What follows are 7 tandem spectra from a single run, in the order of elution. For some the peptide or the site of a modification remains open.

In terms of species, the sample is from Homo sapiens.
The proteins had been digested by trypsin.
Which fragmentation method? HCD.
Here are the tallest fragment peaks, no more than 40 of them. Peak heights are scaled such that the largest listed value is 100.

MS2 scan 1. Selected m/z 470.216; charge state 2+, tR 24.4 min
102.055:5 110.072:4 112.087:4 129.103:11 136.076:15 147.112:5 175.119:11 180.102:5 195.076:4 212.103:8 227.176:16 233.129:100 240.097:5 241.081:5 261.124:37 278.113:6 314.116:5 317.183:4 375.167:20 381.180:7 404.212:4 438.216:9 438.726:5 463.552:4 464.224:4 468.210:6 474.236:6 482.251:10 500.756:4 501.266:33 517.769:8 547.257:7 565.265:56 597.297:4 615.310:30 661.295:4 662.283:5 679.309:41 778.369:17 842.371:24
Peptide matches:
1. PYNPSM(+15.99)SK (confidence 0.99)
Modified residues: oxidation on M6; Backbone bonds with an ion: 6 of 7; Observed mass: 938.417 Da; Order not fixed by the main ion series: M6-S7
Fragment assignments:
m/z 129.103: y_1-H2O
m/z 136.076: Imm-Y
m/z 147.112: y_1
m/z 212.103: internal-NP
m/z 233.129: a_2
m/z 261.124: b_2
m/z 278.113: internal-YN
m/z 317.183: y_3-CH4SO
m/z 375.167: b_3
m/z 381.180: y_3
m/z 404.212: y_4-CH4SO
m/z 438.216: parent-CH4SO++
m/z 468.210: y_4
m/z 501.266: y_5-CH4SO
m/z 547.257: y_5-H2O
m/z 565.265: y_5
m/z 615.310: y_6-CH4SO
m/z 661.295: y_6-H2O
m/z 662.283: y_6-NH3
m/z 679.309: y_6
m/z 778.369: y_7-CH4SO
m/z 842.371: y_7

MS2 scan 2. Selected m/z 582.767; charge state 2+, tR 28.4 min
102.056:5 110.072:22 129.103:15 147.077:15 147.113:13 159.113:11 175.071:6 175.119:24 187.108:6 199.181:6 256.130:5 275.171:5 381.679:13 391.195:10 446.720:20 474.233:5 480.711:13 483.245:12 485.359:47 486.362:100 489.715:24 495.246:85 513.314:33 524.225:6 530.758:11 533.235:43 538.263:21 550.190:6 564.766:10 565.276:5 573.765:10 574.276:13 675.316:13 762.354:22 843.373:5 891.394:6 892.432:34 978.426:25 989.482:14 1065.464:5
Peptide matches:
1. VSSESHFSER (confidence 0.99)
Modified residues: none; Backbone bonds with an ion: 8 of 9; Observed mass: 1163.519 Da; Order not fixed by the main ion series: S8-E9
Fragment assignments:
m/z 102.056: Imm-E
m/z 110.072: Imm-H
m/z 159.113: a_2
m/z 175.119: y_1
m/z 187.108: b_2
m/z 256.130: b_3-H2O
m/z 381.679: y_6++
m/z 391.195: y_3
m/z 480.711: y_8-H2O++
m/z 489.715: y_8++
m/z 524.225: y_9-H2O++
m/z 533.235: y_9++
m/z 538.263: y_4
m/z 573.765: parent-H2O++
m/z 675.316: y_5
m/z 762.354: y_6
m/z 843.373: b_8-H2O
m/z 891.394: y_7
m/z 978.426: y_8
m/z 1065.464: y_9

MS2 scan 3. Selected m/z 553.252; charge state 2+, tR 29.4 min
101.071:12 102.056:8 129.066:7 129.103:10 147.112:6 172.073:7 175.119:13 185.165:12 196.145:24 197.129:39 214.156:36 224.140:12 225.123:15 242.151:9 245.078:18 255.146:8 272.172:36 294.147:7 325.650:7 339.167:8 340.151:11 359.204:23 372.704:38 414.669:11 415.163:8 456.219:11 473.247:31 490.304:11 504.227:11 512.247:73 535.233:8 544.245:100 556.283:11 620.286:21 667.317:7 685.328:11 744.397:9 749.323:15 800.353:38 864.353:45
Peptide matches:
1. QLDEM(+15.99)NSPR (confidence 0.99)
Modified residues: oxidation on M5; Backbone bonds with an ion: 7 of 8; Observed mass: 1104.489 Da; Order not fixed by the main ion series: Q1-L2
Fragment assignments:
m/z 101.071: a_1
m/z 102.056: Imm-E
m/z 175.119: y_1
m/z 214.156: a_2
m/z 224.140: b_2-H2O
m/z 225.123: b_2-NH3
m/z 242.151: b_2
m/z 245.078: internal-DE
m/z 255.146: y_2-NH3
m/z 272.172: y_2
m/z 339.167: b_3-H2O
m/z 340.151: b_3-NH3
m/z 359.204: y_3
m/z 456.219: y_4-NH3
m/z 473.247: y_4
m/z 544.245: parent-H2O++
m/z 556.283: y_5-CH4SO
m/z 620.286: y_5
m/z 685.328: y_6-CH4SO
m/z 749.323: y_6
m/z 800.353: y_7-CH4SO
m/z 864.353: y_7

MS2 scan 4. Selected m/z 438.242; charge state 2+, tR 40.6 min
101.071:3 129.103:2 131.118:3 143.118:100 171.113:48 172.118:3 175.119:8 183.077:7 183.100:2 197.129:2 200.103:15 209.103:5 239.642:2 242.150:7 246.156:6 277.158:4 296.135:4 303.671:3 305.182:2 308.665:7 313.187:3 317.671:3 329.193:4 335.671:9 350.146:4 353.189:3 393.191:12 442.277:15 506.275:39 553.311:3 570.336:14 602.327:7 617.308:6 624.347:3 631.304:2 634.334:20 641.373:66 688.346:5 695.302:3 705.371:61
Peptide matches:
1. AVAQLM(+15.99)AR (confidence 0.99)
Modified residues: oxidation on M6; Backbone bonds with an ion: 6 of 7; Observed mass: 874.469 Da; Order not fixed by the main ion series: A1-V2
Fragment assignments:
m/z 101.071: Imm-Q
m/z 143.118: a_2
m/z 171.113: b_2
m/z 172.118: b_2 isotope
m/z 175.119: y_1
m/z 200.103: internal-AQ
m/z 242.150: b_3
m/z 246.156: y_2
m/z 313.187: internal-AQL
m/z 317.671: y_5++
m/z 329.193: y_3-CH4SO
m/z 353.189: y_6++
m/z 393.191: y_3
m/z 442.277: y_4-CH4SO
m/z 506.275: y_4
m/z 570.336: y_5-CH4SO
m/z 617.308: y_5-NH3
m/z 634.334: y_5
m/z 641.373: y_6-CH4SO
m/z 688.346: y_6-NH3
m/z 705.371: y_6

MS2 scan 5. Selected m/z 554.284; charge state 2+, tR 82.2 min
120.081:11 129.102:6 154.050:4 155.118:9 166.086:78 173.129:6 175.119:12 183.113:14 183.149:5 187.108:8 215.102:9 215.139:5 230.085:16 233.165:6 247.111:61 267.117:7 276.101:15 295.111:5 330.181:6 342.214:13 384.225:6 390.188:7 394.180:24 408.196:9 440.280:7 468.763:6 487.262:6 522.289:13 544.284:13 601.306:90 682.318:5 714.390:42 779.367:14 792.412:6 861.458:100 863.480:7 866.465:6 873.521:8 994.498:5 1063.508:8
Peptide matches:
1. VM(+15.99)FIGGPNTR (confidence 0.99)
Modified residues: oxidation on M2; Backbone bonds with an ion: 6 of 9; Observed mass: 1106.553 Da; Order not fixed by the main ion series: V1-M2, P7-T9
Fragment assignments:
m/z 120.081: Imm-F
m/z 175.119: y_1
m/z 183.113: b_2-CH4SO
m/z 247.111: b_2
m/z 267.117: internal-M(+15.99)F-CO
m/z 295.111: internal-M(+15.99)F
m/z 330.181: b_3-CH4SO
m/z 394.180: b_3
m/z 408.196: internal-M(+15.99)FI
m/z 487.262: y_4
m/z 522.289: parent-CH4SO++
m/z 544.284: y_5
m/z 601.306: y_6
m/z 714.390: y_7
m/z 861.458: y_8

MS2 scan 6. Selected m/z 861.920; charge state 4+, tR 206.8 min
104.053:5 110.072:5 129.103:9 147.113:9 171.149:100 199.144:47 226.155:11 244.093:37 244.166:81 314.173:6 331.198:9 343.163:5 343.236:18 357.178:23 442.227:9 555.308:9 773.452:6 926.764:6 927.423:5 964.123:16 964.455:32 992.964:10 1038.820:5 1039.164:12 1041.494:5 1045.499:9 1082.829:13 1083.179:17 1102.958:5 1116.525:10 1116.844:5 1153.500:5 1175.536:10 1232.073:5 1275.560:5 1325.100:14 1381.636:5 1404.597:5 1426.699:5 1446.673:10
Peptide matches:
1. VVDQILEGEIHMGGQEHFYMETQSMLVVPK (confidence 0.90)
Modified residues: none; Backbone bonds with an ion: 8 of 29; Observed mass: 3443.651 Da; Order not fixed by the main ion series: L6-Q23, S24-V27
Fragment assignments:
m/z 104.053: Imm-M
m/z 110.072: Imm-H
m/z 129.103: y_1-H2O
m/z 147.113: y_1
m/z 171.149: a_2
m/z 199.144: b_2
m/z 226.155: y_2-H2O
m/z 244.093: internal-DQ
m/z 244.166: y_2
m/z 314.173: b_3
m/z 343.163: internal-VDQ
m/z 343.236: y_3
m/z 357.178: internal-DQI
m/z 442.227: b_4
m/z 555.308: b_5
m/z 773.452: y_7
m/z 964.123: y_25+++
m/z 964.455: y_25+++ isotope
m/z 1082.829: y_28+++

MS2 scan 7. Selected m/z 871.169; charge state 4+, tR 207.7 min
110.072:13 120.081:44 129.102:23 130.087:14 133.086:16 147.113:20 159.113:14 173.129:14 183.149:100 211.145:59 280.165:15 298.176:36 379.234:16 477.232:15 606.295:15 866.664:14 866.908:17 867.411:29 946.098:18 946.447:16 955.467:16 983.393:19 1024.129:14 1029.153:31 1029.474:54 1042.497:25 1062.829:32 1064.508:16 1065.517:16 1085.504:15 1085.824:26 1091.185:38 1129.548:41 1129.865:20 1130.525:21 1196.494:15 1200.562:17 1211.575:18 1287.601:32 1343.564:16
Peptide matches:
1. PLSVSYDQATSLRILNN(+0.98)GHAFNVEFDDSQDK (confidence 0.65)
2. PLSVSYDQATSLRILN(+0.98)NGHAFNVEFDDSQDK (confidence 0.10)
3. PLSVSYDQ(+0.98)ATSLRILNNGHAFNVEFDDSQDK (confidence 0.10)
Observed mass: 3480.647 Da
Fragment assignments, taking the likeliest candidate:
m/z 110.072: Imm-H
m/z 120.081: Imm-F
m/z 129.102: y_1-H2O
m/z 130.087: y_1-NH3
m/z 147.113: y_1
m/z 183.149: a_2
m/z 211.145: b_2
m/z 280.165: b_3-H2O
m/z 298.176: b_3
m/z 379.234: b_4-H2O
m/z 477.232: y_4
m/z 866.664: parent-H2O++++
m/z 866.908: parent-NH3++++
m/z 983.393: y_8
m/z 1029.153: y_27+++
m/z 1091.185: y_29+++
m/z 1196.494: y_10
m/z 1287.601: y_23-H2O++
m/z 1343.564: y_11